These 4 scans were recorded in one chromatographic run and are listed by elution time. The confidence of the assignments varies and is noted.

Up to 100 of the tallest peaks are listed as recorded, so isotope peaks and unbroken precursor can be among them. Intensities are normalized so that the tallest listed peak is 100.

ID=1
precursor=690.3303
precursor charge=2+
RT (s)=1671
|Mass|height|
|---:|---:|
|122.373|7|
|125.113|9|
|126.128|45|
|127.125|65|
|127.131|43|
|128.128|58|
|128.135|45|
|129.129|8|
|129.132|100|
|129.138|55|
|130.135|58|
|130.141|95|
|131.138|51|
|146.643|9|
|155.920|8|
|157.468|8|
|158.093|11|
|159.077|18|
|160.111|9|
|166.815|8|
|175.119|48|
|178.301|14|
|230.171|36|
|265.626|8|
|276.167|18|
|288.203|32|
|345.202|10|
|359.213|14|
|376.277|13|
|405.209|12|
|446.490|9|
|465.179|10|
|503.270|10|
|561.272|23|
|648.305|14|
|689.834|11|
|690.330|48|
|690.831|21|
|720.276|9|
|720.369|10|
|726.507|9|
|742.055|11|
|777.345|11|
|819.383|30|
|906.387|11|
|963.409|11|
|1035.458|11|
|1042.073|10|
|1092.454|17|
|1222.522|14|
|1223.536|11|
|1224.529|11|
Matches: {"(tmt)-DTDSEEE(cam)IR": "tentative, 40%", "(tmt)-DTDSEE(cam)EIR": "speculative, 35%"}
Too few site-determining ions to place the modification firmly.
Identified fragments, taking the likeliest candidate: 126.13 [reporter] | 127.13 [reporter] | 127.13 [reporter] | 128.13 [reporter] | 128.14 [reporter] | 129.13 [reporter] | 129.13 [reporter] | 129.14 [reporter] | 130.14 [reporter] | 130.14 [reporter] | 131.14 [reporter] | 158.09 [y1-NH3] | 175.12 [y1] | 230.17 [intact tag] | 288.20 [y2] | 345.20 [b1] | 561.27 [b3] | 648.31 [b4] | 690.33 [precursor^2] | 690.83 [precursor^2 isotope] | 777.35 [b5] | 819.38 [y6] | 906.39 [b6] | 1035.46 [y8] | 1092.45 [b7]

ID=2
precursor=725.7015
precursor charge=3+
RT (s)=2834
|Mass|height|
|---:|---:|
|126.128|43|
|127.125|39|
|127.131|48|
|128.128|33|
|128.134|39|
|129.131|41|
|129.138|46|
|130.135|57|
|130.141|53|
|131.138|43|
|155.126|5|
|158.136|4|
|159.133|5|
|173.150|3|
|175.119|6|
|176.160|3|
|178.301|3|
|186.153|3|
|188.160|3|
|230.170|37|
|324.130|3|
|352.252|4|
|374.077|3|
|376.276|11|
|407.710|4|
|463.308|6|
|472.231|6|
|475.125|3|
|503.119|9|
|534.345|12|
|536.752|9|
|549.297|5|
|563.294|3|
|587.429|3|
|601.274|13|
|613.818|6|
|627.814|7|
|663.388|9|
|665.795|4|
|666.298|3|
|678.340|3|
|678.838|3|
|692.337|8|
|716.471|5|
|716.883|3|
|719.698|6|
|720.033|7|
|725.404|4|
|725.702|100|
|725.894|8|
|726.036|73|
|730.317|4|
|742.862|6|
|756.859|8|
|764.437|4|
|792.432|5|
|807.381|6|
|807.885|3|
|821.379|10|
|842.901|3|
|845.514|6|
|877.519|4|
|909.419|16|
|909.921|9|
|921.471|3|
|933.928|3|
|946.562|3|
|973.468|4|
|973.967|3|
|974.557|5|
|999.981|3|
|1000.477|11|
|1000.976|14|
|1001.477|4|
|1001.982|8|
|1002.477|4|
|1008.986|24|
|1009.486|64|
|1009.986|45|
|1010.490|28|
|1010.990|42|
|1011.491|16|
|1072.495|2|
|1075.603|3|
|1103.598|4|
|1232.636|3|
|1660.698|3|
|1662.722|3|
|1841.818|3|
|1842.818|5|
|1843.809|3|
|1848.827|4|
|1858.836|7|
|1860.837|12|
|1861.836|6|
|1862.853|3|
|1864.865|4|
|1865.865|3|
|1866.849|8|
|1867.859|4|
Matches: {"(tmt)-K(tmt)EEEEEEEEASK(tmt) with a sodium ion in place of a proton (+21.982 Da) (unlocalised)": "good, 90%"}
Source protein: Alpha-internexin (Ina, P46660)
Protein positions: 448-459
Identified fragments: 126.13 [reporter] | 127.13 [reporter] | 127.13 [reporter] | 128.13 [reporter] | 128.13 [reporter] | 129.13 [reporter] | 129.14 [reporter] | 130.14 [reporter] | 130.14 [reporter] | 131.14 [reporter] | 230.17 [intact tag] | 376.28 [y1] | 463.31 [y2] | 534.35 [y3] | 536.75 [y7^2] | 587.43 [b1] | 601.27 [y8^2] | 627.81 [b6^2] | 663.39 [y4] | 665.80 [y9^2] | 666.30 [y9^2 isotope] | 692.34 [b7^2] | 716.47 [b2] | 719.70 [precursor-H2O^3] | 720.03 [precursor-H2O^3 isotope] | 725.70 [precursor^3] | 726.04 [precursor^3 isotope] | 730.32 [y10^2] | 756.86 [b8^2] | 792.43 [y5] | 821.38 [b9^2] | 845.51 [b3] | 921.47 [y6] | 946.56 [a4] | 974.56 [b4] | 1072.50 [y7] | 1075.60 [a5] | 1103.60 [b5]

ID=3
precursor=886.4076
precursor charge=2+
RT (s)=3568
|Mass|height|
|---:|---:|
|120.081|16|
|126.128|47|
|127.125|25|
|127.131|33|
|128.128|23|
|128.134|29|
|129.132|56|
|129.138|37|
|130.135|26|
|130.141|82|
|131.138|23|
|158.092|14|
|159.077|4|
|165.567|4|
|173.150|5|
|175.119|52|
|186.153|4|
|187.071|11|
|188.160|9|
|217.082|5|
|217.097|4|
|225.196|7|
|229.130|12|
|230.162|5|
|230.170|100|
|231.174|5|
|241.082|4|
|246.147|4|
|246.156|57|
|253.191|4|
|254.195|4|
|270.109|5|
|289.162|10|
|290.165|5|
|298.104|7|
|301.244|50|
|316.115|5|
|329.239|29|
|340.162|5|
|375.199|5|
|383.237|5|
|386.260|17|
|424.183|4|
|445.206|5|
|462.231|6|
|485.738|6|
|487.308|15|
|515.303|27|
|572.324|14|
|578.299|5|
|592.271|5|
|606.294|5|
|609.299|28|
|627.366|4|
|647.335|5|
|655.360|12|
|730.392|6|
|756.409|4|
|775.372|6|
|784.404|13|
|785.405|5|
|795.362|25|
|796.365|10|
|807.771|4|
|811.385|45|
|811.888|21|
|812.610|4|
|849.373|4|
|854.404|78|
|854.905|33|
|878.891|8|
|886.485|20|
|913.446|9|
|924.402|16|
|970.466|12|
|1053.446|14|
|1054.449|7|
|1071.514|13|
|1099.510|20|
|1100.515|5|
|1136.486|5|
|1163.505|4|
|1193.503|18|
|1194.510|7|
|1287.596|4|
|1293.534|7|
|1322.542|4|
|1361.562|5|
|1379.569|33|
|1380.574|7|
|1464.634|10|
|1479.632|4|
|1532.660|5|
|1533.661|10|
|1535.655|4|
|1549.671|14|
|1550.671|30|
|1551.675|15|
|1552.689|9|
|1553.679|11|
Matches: {"(tmt)-VGEGM(ox)EEGEFSEAR": "firm, 99%"}
Calculated monoisotopic mass: 1770.7933 Da
Intensity explained: 75%
Backbone bonds with an ion: 12 of 13
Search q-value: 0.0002
Identified fragments: 120.08 [imm. F] | 126.13 [reporter] | 127.13 [reporter] | 127.13 [reporter] | 128.13 [reporter] | 128.13 [reporter] | 129.13 [reporter] | 129.14 [reporter] | 130.14 [reporter] | 130.14 [reporter] | 131.14 [reporter] | 158.09 [y1-NH3] | 175.12 [y1] | 229.13 [y2-NH3] | 230.17 [intact tag] | 231.17 [intact tag isotope] | 246.16 [y2] | 298.10 [internal-EEG-H2O] | 301.24 [a1] | 316.12 [internal-EEG] | 329.24 [b1] | 375.20 [y3] | 386.26 [b2] | 445.21 [y4-NH3] | 462.23 [y4] | 487.31 [a3] | 515.30 [b3] | 572.32 [b4] | 592.27 [y5-NH3] | 609.30 [y5] | 655.36 [b5-CH4SO] | 784.40 [b6-CH4SO] | 785.41 [b6-CH4SO isotope] | 795.36 [y7] | 796.37 [y7 isotope] | 854.40 [precursor-CH4SO^2] | 854.91 [precursor-CH4SO^2 isotope] | 913.45 [b7-CH4SO] | 924.40 [y8] | 970.47 [b8-CH4SO] | 1053.45 [y9] | 1054.45 [y9 isotope] | 1099.51 [b9-CH4SO] | 1100.52 [b9-CH4SO isotope] | 1136.49 [y10-CH4SO] | 1163.51 [b9] | 1193.50 [y11-CH4SO] | 1194.51 [y11-CH4SO isotope] | 1322.54 [y12-CH4SO] | 1379.57 [y13-CH4SO] | 1380.57 [y13-CH4SO isotope]

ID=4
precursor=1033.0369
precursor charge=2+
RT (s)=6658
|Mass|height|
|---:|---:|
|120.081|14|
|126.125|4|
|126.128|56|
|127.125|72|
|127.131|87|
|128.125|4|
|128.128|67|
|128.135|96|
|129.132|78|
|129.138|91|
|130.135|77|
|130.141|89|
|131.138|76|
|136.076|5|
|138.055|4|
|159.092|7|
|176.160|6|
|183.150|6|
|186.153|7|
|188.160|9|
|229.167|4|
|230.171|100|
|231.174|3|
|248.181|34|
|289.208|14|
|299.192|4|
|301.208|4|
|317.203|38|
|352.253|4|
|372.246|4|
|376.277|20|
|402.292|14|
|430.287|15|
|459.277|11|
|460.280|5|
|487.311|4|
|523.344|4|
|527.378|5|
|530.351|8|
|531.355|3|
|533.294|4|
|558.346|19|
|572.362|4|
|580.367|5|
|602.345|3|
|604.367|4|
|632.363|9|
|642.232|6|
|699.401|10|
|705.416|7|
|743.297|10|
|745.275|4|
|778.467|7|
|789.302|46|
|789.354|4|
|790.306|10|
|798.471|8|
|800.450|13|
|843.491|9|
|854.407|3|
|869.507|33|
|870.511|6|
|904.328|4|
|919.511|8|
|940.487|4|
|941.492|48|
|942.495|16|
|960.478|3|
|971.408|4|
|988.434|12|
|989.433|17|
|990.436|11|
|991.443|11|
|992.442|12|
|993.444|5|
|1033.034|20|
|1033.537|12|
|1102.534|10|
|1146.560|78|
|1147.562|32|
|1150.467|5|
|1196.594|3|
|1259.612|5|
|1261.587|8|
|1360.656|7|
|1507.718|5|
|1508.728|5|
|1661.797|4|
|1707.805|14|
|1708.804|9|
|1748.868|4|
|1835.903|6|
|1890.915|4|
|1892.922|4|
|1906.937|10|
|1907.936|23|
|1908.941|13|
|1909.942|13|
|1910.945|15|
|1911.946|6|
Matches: {"(tmt)-SIQFVDWC(cam)PTGFK(tmt) + a sodium ion in place of a proton (+21.982 Da) (site open)": "good, 90%"}
Identified fragments: 120.08 [imm. F] | 126.13 [reporter] | 126.13 [reporter] | 127.13 [reporter] | 127.13 [reporter] | 128.13 [reporter] | 128.13 [reporter] | 128.14 [reporter] | 129.13 [reporter] | 129.14 [reporter] | 130.14 [reporter] | 130.14 [reporter] | 131.14 [reporter] | 159.09 [imm. W] | 230.17 [intact tag] | 231.17 [intact tag isotope] | 289.21 [a1] | 317.20 [b1] | 376.28 [y1] | 402.29 [a2] | 430.29 [b2] | 523.34 [y2] | 530.35 [a3] | 531.36 [a3 isotope] | 558.35 [b3] | 580.37 [y3] | 705.42 [b4] | 778.47 [y5] | 941.49 [b6] | 942.50 [b6 isotope] | 1033.03 [precursor^2] | 1033.54 [precursor^2 isotope] | 1261.59 [y8] | 1360.66 [y9] | 1507.72 [y10] | 1508.73 [y10 isotope] | 1748.87 [y12]

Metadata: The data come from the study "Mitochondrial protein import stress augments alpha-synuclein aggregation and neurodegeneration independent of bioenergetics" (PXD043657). Material from Mus musculus was analysed. Sample conditions: material: spinal cord, Triton X-100 insoluble fraction; extract: 0.5% Triton X-100 insoluble fraction. Proteins were digested with trypsin. Measured on Orbitrap Fusion Lumos.